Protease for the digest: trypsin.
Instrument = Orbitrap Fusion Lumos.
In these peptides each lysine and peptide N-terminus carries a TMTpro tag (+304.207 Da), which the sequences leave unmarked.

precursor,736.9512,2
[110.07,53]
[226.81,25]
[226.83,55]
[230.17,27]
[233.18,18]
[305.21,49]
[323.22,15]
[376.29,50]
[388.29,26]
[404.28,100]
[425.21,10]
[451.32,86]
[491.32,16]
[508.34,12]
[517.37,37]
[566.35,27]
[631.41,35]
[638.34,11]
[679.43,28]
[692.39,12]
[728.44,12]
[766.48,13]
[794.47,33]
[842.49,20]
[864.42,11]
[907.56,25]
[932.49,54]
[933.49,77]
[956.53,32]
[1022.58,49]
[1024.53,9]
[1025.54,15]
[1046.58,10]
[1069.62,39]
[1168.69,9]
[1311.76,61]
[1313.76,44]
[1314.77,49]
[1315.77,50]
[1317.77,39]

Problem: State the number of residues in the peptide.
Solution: The peptide has 7 residues.

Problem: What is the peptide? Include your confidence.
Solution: VINYLN[Deamidated]K
Confidence: firm, 99%
Close rivals: none

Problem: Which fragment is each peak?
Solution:
- intact tag, 305.21
- a_1, 376.29
- b_1, 404.28
- y_1, 451.32
- b_2, 517.37
- y_2, 566.35
- b_3, 631.41
- y_3, 679.43
- precursor-NH3++, 728.44
- a_4, 766.48
- b_4, 794.47
- y_4, 842.49
- b_5, 907.56
- y_5, 956.53
- b_6, 1022.58
- y_6, 1069.62

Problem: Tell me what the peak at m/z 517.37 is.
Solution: For m/z 517.37, the assignment is b_2: the first 2 residues (VI), charge 1+.